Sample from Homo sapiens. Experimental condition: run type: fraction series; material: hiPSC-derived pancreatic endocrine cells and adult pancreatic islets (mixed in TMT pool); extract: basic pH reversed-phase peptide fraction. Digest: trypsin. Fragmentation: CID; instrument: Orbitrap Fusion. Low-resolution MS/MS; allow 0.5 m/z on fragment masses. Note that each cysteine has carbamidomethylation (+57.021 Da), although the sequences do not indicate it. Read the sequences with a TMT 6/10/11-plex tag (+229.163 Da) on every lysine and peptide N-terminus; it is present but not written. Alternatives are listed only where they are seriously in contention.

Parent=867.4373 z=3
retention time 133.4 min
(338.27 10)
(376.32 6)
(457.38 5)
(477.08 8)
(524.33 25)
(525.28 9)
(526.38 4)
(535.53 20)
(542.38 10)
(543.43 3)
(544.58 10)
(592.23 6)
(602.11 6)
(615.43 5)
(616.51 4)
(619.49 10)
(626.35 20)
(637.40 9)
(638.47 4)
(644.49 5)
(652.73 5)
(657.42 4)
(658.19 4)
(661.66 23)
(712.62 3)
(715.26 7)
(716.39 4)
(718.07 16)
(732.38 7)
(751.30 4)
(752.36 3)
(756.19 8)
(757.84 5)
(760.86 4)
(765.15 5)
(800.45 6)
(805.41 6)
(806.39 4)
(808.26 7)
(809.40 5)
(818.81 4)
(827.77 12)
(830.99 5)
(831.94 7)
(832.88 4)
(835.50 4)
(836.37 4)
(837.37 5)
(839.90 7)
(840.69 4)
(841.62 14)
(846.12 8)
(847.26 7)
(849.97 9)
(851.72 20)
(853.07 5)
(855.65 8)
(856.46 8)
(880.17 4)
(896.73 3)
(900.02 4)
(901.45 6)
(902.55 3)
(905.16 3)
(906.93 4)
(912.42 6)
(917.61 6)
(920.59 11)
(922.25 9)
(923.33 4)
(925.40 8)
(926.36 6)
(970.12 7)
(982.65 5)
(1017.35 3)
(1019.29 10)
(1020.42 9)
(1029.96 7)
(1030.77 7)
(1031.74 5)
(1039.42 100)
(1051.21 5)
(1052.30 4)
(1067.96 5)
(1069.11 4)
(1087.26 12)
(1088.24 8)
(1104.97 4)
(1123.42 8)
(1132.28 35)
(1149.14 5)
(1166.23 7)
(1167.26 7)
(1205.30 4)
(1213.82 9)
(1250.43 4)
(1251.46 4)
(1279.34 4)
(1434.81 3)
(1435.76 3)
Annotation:
y2: 338.27
y3: 524.33
y4: 637.40
y5: 751.30
b2: 457.38
b4: 615.43
b6: 800.45
b11^2: 661.66
b12: 1434.81
b12^2: 718.07
b18^2: 1039.42
b19^2: 1132.28
b20^2: 1213.82
y4-H2O: 619.49
y14-H2O^2: 841.62
b9^2 or b3: 544.58
y3 isotope: 525.28
y4 isotope: 638.47
b12 isotope: 1435.76
Leading candidate: QVSAGQTSVYALDENGNLWYR
P(correct): 0.99
Modified residues: only the fixed ones
Calculated monoisotopic mass: 2599.2870 Da
Precursor mass error: +1.2 ppm
Intensity explained: 37%
Protein's organism: Homo sapiens
Measured neutral mass: 2599.290 Da
Residues whose order the peaks leave open: Q1-V2, S3-A4, G5-Q6, T7-A11, D13-G16